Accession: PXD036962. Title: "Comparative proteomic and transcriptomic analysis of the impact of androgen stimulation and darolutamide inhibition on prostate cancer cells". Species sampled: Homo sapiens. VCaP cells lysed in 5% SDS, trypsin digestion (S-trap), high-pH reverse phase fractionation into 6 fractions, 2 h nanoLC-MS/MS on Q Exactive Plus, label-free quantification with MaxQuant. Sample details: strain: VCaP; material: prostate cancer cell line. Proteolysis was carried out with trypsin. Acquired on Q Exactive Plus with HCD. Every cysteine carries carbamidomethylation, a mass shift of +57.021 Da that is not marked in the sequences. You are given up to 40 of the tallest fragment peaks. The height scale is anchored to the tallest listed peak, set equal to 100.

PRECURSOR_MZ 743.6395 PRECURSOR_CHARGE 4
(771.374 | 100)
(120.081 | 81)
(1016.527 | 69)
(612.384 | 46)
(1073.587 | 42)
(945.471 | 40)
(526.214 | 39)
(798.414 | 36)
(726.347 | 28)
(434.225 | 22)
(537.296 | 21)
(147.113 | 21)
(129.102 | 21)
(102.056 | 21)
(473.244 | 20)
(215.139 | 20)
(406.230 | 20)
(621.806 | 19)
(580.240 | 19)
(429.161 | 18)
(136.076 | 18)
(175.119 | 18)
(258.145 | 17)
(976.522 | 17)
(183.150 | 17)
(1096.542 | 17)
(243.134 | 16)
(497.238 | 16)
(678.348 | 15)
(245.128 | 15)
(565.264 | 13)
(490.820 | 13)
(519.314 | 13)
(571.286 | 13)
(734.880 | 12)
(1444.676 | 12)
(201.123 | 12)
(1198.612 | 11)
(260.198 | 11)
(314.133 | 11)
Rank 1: EIDKN(+0.98)DHLYILLSTLEPTDAGILGTTK
Confidence: moderate, 80%
Next best: none close
Labelled peaks: y1 (147.11); y4 (406.23); y5 (519.31); y10 (976.52); y11 (1073.59); y11^2 (537.30); b2 (243.13); b9^2 (565.26); b10^2 (621.81); b11^2 (678.35); b12^2 (734.88); y1-H2O (129.10); a1 (102.06); a2 (215.14); int PTD (314.13); Y immonium (136.08)